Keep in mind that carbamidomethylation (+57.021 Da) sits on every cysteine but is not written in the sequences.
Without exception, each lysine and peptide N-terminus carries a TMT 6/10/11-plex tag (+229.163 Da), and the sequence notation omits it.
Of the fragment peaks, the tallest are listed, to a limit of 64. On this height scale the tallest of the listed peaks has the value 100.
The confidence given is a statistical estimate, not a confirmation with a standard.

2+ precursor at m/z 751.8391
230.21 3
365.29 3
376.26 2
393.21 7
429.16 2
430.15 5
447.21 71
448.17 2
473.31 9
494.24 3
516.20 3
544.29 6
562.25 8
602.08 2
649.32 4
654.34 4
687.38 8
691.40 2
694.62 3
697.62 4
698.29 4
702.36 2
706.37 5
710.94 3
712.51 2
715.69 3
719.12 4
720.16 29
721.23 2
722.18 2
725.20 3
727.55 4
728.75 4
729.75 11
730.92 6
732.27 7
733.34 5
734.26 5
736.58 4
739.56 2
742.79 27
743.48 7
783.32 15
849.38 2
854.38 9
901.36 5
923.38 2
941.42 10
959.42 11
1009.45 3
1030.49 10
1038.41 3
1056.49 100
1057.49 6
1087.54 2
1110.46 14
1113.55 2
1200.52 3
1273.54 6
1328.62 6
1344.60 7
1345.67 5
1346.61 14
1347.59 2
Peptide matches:
1) YTCEASN(+0.98)GSGAR - very high, 99%
Chemical formula: C57[13C]4H96N17[15N]O24S; Precursor mass error: -2.2 ppm; Share of listed intensity explained: 66%; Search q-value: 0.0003; Protein match: Myosin light chain kinase, smooth muscle (Mylk, D3ZFU9); Location: 113-124; Organism: Rattus norvegicus
Peak identities:
  365.29 a1
  393.21 b1
  429.16 y5-H2O
  430.15 y5-NH3
  447.21 y5
  448.17 y5 13C
  494.24 b2
  544.29 y6-H2O
  562.25 y6
  649.32 y7
  654.34 b3
  702.36 y8-H2O
  720.16 y8
  721.23 y8 13C
  742.79 parent-H2O^2
  783.32 b4
  849.38 y9
  854.38 b5
  923.38 b6-H2O
  941.42 b6
  1009.45 y10
  1038.41 b7-H2O
  1056.49 b7
  1057.49 b7 13C
  1110.46 y11
  1113.55 b8
  1200.52 b9
  1328.62 b11

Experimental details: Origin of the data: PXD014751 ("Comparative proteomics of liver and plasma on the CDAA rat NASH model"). organism=Rattus norvegicus. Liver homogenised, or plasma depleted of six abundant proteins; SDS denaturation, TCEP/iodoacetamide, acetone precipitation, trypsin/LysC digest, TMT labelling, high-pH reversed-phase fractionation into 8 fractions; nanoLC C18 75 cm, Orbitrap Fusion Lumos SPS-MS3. Conditions of this sample: strain: Han Wistar (RjHan:WI); time: 12 weeks on diet; diet: CDAA and CSAA animals mixed in one TMT plex. enzyme=trypsin. These are CID spectra acquired on Orbitrap Fusion Lumos. The fragment scans are low resolution (about ±0.5 m/z).